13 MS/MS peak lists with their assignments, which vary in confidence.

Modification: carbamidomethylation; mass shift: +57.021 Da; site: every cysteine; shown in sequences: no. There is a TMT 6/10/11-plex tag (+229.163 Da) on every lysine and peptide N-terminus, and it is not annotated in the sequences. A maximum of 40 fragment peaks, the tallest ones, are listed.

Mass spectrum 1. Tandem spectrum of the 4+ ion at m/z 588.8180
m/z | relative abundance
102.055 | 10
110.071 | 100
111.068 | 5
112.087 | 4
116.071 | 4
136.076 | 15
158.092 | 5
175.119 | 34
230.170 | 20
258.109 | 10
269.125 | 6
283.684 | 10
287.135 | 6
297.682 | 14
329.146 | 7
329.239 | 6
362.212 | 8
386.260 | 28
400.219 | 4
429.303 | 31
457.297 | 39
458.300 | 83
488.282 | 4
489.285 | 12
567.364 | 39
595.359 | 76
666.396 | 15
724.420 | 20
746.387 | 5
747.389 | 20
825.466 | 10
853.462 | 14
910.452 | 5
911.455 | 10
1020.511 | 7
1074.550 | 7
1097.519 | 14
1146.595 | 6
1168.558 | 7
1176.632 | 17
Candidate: SQEELREDKAYQLER, 60%
Measured neutral mass: 2351.243 Da
Assignments:
ion	m/z
imm E	102.055
imm R-NH3	112.087
imm Y	136.076
y1-NH3	158.092
y1	175.119
tag ion	230.170
y2-NH3	287.135
y3-NH3	400.219
y11^2	825.466
p^2	1176.632

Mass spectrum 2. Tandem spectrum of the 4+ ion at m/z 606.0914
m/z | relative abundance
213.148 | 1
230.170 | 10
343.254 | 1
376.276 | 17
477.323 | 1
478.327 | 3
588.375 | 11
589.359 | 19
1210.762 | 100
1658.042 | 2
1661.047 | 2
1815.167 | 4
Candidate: NYLEPGKECVQPATK, 60%
Measured neutral mass: 2420.336 Da
Assignments:
ion	m/z
tag ion	230.170
y1	376.276
y2	477.323

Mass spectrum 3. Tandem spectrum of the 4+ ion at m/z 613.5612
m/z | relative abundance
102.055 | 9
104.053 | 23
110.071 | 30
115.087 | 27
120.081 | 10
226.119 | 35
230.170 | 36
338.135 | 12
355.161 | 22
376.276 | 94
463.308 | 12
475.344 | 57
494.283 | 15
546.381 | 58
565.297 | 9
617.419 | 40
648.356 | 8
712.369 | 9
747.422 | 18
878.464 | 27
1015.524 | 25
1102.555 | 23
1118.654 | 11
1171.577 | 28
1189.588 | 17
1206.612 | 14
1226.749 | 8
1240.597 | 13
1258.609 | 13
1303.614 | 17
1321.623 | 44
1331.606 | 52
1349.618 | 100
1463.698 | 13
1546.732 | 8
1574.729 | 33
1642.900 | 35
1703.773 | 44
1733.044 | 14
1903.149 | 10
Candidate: TYPGVMHSSCPQEMAAVK, 99%
Modified residues: only the fixed ones
Error: -0.2 ppm
Species: Homo sapiens
Measured neutral mass: 2450.216 Da
Assignments:
ion	m/z
imm E	102.055
imm M	104.053
imm H	110.071
PQ internal	226.119
tag ion	230.170
PQE internal	355.161
y1	376.276
y2	475.344
b2	494.283
y3	546.381
y4	617.419
b4	648.356
b5	747.422
b6	878.464
b7	1015.524
b8	1102.555
b9-H2O	1171.577
b9	1189.588
a10	1321.623
b10-H2O	1331.606
b10	1349.618
a12	1546.732
b12	1574.729
b13	1703.773

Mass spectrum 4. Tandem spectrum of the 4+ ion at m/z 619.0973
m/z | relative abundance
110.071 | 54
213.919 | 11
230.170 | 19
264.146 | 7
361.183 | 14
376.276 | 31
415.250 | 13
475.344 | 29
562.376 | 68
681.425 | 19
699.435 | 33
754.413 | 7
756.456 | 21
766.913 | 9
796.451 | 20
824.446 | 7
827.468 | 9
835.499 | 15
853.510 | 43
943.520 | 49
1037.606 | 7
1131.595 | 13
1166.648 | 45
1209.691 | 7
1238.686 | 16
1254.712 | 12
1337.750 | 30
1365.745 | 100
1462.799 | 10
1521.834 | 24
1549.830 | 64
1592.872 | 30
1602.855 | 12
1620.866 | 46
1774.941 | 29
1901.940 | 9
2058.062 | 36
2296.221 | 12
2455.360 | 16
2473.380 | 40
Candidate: GQQQRPLEAQPSAPGHSVK, 99%
Modified residues: only the fixed ones
Error: -0.1 ppm
Species: Homo sapiens
Measured neutral mass: 2472.360 Da
Assignments:
ion	m/z
imm H	110.071
tag ion	230.170
y1	376.276
b2	415.250
y2	475.344
y3	562.376
y4-H2O	681.425
y4	699.435
y5	756.456
b5	827.468
y6-H2O	835.499
y6	853.510
b7	1037.606
b8	1166.648
a10	1337.750
b10	1365.745
b11	1462.799
a12	1521.834
b12	1549.830
a13	1592.872
b13-H2O	1602.855
b13	1620.866
b15	1774.941
p	2473.380

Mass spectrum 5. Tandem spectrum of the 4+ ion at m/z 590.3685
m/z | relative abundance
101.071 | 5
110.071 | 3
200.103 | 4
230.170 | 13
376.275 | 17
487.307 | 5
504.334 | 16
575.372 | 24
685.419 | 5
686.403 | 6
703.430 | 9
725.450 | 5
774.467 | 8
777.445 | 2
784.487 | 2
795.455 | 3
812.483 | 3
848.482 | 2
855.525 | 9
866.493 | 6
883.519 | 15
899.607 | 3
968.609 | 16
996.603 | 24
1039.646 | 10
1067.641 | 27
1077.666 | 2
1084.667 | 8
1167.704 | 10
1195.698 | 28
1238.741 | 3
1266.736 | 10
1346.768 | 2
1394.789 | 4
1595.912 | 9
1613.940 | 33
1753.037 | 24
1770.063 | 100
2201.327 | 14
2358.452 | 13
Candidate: LKAQLGPDESKQK, 90%
Modified residues: only the fixed ones
Error: -0.2 ppm
Species: Homo sapiens
Measured neutral mass: 2357.445 Da
Assignments:
ion	m/z
imm Q	101.071
tag ion	230.170
y1	376.275
y2-NH3	487.307
y2	504.334
b7-NH3^2	575.372
b4	899.607
y5	1077.666
y8	1346.768
p	2358.452

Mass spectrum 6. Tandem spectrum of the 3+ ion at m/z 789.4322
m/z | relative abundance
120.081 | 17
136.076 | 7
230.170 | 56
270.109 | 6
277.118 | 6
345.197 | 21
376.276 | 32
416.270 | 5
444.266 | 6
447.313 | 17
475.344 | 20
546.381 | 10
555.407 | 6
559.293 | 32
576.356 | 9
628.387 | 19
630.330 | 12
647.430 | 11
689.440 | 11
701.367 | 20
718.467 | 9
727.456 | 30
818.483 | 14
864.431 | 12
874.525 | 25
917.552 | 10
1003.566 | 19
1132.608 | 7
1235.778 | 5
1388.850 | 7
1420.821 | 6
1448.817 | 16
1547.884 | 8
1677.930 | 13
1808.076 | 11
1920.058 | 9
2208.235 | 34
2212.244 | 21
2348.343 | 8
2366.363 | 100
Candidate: AVLDVFEEGTEASAATAVK, 99%
Modified residues: only the fixed ones
Error: -1.5 ppm
Species: Homo sapiens
Measured neutral mass: 2365.275 Da
Assignments:
ion	m/z
imm F	120.081
tag ion	230.170
y1	376.276
y2	475.344
y3	546.381
b4	628.387
y4	647.430
y5	718.467
b5	727.456
b6	874.525
b7	1003.566
b8	1132.608

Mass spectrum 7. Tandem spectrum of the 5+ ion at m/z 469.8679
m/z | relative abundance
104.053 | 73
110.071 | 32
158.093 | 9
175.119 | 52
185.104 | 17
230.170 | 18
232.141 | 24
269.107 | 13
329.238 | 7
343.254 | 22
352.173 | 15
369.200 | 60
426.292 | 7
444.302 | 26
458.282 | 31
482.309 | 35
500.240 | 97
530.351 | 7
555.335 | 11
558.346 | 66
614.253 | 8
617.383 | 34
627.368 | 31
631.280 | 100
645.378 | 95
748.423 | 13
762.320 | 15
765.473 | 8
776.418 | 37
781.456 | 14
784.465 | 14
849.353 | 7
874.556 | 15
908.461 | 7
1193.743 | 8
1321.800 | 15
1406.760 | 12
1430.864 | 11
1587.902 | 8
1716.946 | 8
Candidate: LQVKEHQHEEIQNVR, 90%
Modified residues: only the fixed ones
Error: +0.6 ppm
Species: Homo sapiens
Measured neutral mass: 2344.303 Da
Assignments:
ion	m/z
imm H	110.071
y1-NH3	158.093
y1	175.119
tag ion	230.170
b1	343.254
b6	1193.743
b7	1321.800
b9	1587.902
b10	1716.946

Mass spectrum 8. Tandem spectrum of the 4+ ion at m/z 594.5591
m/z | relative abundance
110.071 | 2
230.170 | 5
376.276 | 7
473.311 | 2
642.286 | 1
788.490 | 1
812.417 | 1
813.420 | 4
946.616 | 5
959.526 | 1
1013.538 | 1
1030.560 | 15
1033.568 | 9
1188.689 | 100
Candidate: DCHHLGIQNNFDYKR, 60%
Measured neutral mass: 2374.207 Da
Assignments:
ion	m/z
imm H	110.071
tag ion	230.170
b3	642.286

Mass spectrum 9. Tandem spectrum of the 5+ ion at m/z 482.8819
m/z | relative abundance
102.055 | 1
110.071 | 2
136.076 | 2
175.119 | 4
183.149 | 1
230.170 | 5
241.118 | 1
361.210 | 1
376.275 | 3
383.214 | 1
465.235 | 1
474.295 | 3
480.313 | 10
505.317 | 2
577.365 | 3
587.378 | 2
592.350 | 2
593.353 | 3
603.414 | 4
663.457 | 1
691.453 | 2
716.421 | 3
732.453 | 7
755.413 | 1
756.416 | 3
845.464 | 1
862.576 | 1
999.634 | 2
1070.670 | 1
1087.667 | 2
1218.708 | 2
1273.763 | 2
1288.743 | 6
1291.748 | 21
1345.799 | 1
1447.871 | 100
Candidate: IEQSQHLFQAHKEK, 90%
Modified residues: only the fixed ones
Error: -0.2 ppm
Species: Homo sapiens
Measured neutral mass: 2409.373 Da
Assignments:
ion	m/z
imm E	102.055
imm H	110.071
tag ion	230.170
y1	376.275
y2	505.317
y3	862.576
y4	999.634
y5	1070.670
y7	1345.799

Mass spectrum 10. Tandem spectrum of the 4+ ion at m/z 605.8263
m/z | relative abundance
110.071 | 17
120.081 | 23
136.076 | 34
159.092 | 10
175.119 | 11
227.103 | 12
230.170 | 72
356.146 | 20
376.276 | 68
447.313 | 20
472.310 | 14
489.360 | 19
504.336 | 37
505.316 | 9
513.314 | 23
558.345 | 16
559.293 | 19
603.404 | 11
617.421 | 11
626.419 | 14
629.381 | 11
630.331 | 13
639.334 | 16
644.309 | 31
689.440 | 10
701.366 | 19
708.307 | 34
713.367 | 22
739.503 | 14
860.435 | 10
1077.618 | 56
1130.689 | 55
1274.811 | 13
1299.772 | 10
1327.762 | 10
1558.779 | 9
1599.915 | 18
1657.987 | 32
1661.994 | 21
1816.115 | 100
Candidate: DERTFHIFYYMIAGAK, 90%
Modified residues: only the fixed ones
Error: -0.1 ppm
Species: Homo sapiens
Measured neutral mass: 2419.276 Da
Assignments:
ion	m/z
imm H	110.071
imm F	120.081
imm Y	136.076
tag ion	230.170
y1	376.276
y2	447.313
y3	504.336
y4-NH3	558.345
b3	630.331
b4-H2O	713.367
b5-H2O	860.435

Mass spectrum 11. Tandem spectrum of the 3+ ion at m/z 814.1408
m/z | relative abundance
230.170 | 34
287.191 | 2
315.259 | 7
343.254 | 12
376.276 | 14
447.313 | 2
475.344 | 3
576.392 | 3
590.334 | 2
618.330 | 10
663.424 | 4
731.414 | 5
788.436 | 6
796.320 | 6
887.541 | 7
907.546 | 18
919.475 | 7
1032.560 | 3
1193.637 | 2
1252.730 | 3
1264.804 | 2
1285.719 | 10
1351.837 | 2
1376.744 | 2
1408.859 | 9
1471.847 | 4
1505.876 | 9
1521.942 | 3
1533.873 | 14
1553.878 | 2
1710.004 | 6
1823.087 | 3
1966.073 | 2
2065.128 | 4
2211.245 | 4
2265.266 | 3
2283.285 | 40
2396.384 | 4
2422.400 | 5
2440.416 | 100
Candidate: GTTEIGMIGSKPFSTVK, 99%
Modified residues: only the fixed ones
Error: -0.4 ppm
Species: Homo sapiens
Measured neutral mass: 2439.401 Da
Assignments:
ion	m/z
tag ion	230.170
b1	287.191
y1	376.276
y2	475.344
y3	576.392
a4	590.334
b4	618.330
y4	663.424
b5	731.414
b6	788.436
y6	907.546
b7	919.475
b8	1032.560
y7	1264.804
y8	1351.837
y9	1408.859
a11	1505.876
y10	1521.942
b11	1533.873
y12	1710.004
y13	1823.087
b15	1966.073
b16	2065.128
p	2440.416

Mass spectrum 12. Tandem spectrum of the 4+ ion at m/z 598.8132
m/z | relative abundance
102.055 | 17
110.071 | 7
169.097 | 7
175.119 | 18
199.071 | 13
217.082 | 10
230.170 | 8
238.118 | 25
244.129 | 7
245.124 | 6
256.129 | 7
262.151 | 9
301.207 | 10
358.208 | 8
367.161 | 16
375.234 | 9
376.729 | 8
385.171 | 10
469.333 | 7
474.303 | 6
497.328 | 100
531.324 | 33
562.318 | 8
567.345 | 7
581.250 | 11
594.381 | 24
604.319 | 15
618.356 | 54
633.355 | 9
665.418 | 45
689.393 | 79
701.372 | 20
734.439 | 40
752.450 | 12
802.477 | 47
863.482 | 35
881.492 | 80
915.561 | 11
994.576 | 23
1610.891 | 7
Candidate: FGQAATMEGIGAIGGTPPAFNR, 60%
Measured neutral mass: 2391.224 Da
Assignments:
ion	m/z
imm E	102.055
y1	175.119
tag ion	230.170
b3	562.318
y5	604.319
b4	633.355
y6	701.372

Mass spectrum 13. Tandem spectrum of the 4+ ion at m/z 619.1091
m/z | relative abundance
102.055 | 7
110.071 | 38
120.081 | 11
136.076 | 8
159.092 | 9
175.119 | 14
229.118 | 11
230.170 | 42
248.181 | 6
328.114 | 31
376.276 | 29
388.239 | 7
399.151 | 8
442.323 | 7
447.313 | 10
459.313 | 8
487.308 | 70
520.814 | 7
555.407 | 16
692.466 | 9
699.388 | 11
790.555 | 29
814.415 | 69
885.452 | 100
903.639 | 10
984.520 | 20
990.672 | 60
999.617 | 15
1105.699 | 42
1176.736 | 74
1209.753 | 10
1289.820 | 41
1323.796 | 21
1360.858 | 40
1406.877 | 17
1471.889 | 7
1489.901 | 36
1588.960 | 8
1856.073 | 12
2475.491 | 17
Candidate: GTVPDDAVEALADSLGKK, 99%
Modified residues: only the fixed ones
Error: +1.2 ppm
Species: Homo sapiens
Measured neutral mass: 2472.407 Da
Assignments:
ion	m/z
imm E	102.055
VE internal	229.118
tag ion	230.170
PDD internal	328.114
y1	376.276
b2	388.239
PDDA internal	399.151
a3	459.313
b3	487.308
b5	699.388
y3	790.555
b6	814.415
b7	885.452
y4	903.639
b8	984.520
y5	990.672
y6	1105.699
y7	1176.736
y8	1289.820
y9	1360.858
y10-H2O	1471.889
y10	1489.901
y11	1588.960

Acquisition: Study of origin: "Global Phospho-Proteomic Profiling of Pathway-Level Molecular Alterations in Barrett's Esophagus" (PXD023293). Species sampled: Homo sapiens. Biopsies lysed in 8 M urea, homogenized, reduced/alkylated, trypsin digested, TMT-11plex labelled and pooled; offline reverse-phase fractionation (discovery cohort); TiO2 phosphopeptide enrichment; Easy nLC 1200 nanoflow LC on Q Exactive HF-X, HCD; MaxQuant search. Proteins were cut into peptides with trypsin. Instrument = Q Exactive HF-X. Fragment m/z values are singly charged equivalents where a charge could be assigned, and as recorded otherwise.